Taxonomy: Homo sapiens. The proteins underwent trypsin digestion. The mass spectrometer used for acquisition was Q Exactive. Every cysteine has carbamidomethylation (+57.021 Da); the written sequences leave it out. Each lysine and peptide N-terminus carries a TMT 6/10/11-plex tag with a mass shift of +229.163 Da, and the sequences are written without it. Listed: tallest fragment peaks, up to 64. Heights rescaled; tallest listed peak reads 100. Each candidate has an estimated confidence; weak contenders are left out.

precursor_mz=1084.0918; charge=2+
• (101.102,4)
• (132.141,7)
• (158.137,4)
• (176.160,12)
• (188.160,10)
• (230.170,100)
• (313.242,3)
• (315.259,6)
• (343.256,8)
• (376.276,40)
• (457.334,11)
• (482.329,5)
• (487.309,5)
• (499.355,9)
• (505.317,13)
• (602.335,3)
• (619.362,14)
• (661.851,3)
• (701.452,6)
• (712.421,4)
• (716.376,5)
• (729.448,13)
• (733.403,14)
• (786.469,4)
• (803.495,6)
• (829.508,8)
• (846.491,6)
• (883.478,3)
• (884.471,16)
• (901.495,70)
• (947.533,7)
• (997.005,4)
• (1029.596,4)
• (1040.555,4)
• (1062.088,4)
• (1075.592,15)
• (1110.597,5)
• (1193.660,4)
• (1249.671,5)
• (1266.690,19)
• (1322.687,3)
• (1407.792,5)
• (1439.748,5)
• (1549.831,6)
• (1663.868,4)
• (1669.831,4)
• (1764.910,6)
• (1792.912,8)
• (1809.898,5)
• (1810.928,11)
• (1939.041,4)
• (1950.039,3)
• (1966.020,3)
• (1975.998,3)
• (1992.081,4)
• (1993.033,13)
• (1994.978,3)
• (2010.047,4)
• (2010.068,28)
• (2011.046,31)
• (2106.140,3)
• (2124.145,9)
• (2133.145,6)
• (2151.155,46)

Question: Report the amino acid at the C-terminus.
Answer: K = lysine.

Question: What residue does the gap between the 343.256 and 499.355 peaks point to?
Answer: The spacing of 156.099 matches arginine (R), whose residue mass is 156.101.

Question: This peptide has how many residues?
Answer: Residue count: 15.

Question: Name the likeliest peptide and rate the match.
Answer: {"LRTEGDGVYTLNNEK": "99%"}

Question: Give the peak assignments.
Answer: 230.170 cleaved tag, 315.259 a1, 343.256 b1, 376.276 y1, 482.329 b2-NH3, 487.309 y2-H2O, 499.355 b2, 505.317 y2, 602.335 y3-NH3, 619.362 y3, 701.452 a4, 712.421 b4-NH3, 716.376 y4-NH3, 729.448 b4, 733.403 y4, 786.469 b5, 846.491 y5, 883.478 b6-H2O, 884.471 b6-NH3, 901.495 b6, 947.533 y6, 1040.555 b8-NH3, 1075.592 p-NH3^2+, 1110.597 y7, 1249.671 y9-NH3, 1266.690 y9

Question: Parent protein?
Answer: Haptoglobin (HP, P00738), residues 117 to 131.

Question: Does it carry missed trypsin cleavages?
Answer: 1, after R2.